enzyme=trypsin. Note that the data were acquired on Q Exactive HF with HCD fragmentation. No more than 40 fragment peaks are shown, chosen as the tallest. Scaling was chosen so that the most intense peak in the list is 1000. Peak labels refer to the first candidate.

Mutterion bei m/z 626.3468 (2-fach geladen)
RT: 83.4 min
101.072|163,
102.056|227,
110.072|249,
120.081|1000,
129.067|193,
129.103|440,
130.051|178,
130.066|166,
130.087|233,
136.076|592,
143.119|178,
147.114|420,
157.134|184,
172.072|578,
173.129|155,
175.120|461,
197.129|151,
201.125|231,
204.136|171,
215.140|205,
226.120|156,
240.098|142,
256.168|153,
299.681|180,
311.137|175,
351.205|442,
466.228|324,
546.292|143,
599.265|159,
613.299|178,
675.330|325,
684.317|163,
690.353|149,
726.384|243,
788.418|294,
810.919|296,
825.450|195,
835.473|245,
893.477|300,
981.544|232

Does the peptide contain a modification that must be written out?
Yes, namely deamidation on N9.

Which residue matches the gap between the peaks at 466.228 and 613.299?
The gap is 147.071, which matches phenylalanine (F), residue mass 147.068.

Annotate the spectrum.
147.11 = y1 +K, 204.14 = y2 +G, 351.21 = y3 +F, 466.23 = y4 +N[Deamidated], 613.30 = y5 +F, 726.38 = y6 +L, 825.45 = y7 +V, 981.54 = y9 +GV, 172.07 = b2 +GN, 129.10 = y1-H2O, 130.09 = y1-NH3, 311.14 = b4-NH3, 256.17 = internal VGV, 120.08 = immonium F

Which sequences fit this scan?
GNVGVVLFN[Deamidated]FGK
Confidence: firm, 99%

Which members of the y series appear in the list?
y1, y2, y3, y4, y5, y6, y7 and y9.

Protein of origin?
Deoxyuridine 5'-triphosphate nucleotidohydrolase, mitochondrial (DUT, P33316), residues 195 to 206.

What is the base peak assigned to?
m/z 120.081 is immonium F: the immonium ion of phenylalanine.